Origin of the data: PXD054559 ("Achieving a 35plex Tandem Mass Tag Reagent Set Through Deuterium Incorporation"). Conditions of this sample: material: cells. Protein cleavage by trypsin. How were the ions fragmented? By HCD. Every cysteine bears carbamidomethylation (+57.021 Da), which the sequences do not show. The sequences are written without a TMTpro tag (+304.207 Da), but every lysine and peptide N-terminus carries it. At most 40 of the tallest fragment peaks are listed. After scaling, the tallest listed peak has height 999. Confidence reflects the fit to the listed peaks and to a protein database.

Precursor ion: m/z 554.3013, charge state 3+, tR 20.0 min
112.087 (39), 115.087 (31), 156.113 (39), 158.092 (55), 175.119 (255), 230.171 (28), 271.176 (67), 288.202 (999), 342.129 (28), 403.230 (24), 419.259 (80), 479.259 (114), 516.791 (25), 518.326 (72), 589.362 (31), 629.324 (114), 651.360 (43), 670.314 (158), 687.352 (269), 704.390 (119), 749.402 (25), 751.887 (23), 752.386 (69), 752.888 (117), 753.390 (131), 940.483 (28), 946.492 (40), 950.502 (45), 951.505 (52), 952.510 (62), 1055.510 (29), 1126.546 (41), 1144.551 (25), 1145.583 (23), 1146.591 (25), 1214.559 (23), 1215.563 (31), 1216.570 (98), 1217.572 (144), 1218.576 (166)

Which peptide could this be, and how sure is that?
NVADATRPEDLR, very strong

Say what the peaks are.
175.119 [y1 +R]; 288.202 [y2 +L]; 403.230 [y3 +D]; 629.324 [y5 +PE]; 479.259 [y8²⁺ +ATR]; 419.259 [b1 +N]; 518.326 [b2 +V]; 589.362 [b3 +A]; 704.390 [b4 +D]; 516.791 [b7²⁺ +ATR]; 687.352 [b10²⁺ +PED]; 158.092 [y1-NH3]; 271.176 [y2-NH3]; 940.483 [y8-NH3]; 1055.510 [y9-NH3]; 1126.546 [y10-NH3]; 342.129 [PED internal]; 112.087 [imm R-NH3]

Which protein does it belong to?
Serine/arginine-rich splicing factor 12 (SRSF12, Q8WXF0), residues 16 to 27.